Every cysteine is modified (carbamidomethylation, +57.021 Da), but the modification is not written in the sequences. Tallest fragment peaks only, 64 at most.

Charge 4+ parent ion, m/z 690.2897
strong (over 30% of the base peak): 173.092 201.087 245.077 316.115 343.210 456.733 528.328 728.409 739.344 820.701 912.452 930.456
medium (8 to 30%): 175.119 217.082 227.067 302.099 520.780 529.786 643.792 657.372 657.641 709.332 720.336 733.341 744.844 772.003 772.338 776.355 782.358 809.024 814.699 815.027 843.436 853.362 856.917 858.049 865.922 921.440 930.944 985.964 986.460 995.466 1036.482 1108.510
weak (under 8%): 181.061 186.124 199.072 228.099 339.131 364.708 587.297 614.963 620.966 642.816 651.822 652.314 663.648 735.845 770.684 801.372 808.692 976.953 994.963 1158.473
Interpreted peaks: 173.092 (a2), 175.119 (y1), 186.124 (internal GK), 201.087 (b2), 217.082 (internal ED-CO), 227.067 (internal ED-H2O), 245.077 (internal ED), 302.099 (internal DEG), 316.115 (b3), 343.210 (y3), 364.708 (y7(2+)), 456.733 (y9-H3PO4(2+)), 520.780 (y10-H3PO4(2+)), 528.328 (y5), 642.816 (y12-H3PO4(2+)), 657.372 (y6), 728.409 (y7), 735.845 (y14-H3PO4(2+)), 772.003 (y22(3+)), 772.338 (y22(3+) iso1), 843.436 (y8), 853.362 (y24(3+)), 856.917 (y17-H3PO4(2+)), 912.452 (y9-H3PO4), 921.440 (y18-H3PO4(2+)), 985.964 (y19-H3PO4(2+)), 986.460 (y19-H3PO4(2+) iso1), 1036.482 (y20-H3PO4(2+)), 1108.510 (y22-H3PO4(2+))
Proposed peptide: AEDEGSTEEGGKADEDKS[+79.9663]DAEGKPAR
Conf.: 0.50
Could also be: AEDEGST[+79.9663]EEGGKADEDKSDAEGKPAR - 0.35; AEDEGS[+79.9663]TEEGGKADEDKSDAEGKPAR - 0.15
Localization is not certain.
From protein: Transcription elongation factor A protein-like 5 (Tceal5, Q8CCT4) | Location: 18-43 | Precursor neutral mass: 2757.130 Da

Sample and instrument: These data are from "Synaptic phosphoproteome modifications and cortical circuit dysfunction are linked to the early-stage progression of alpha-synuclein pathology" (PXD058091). The sample derives from Mus musculus. Experimental condition: strain: C57; material: sensorimotor cortex homogenate; treatment: monomeric alpha-synuclein (control); time: 3 months post-injection; extract: phosphopeptide enrichment (PolyMAC). Digestion of the proteins employed trypsin. Setup: Orbitrap Fusion Lumos, HCD.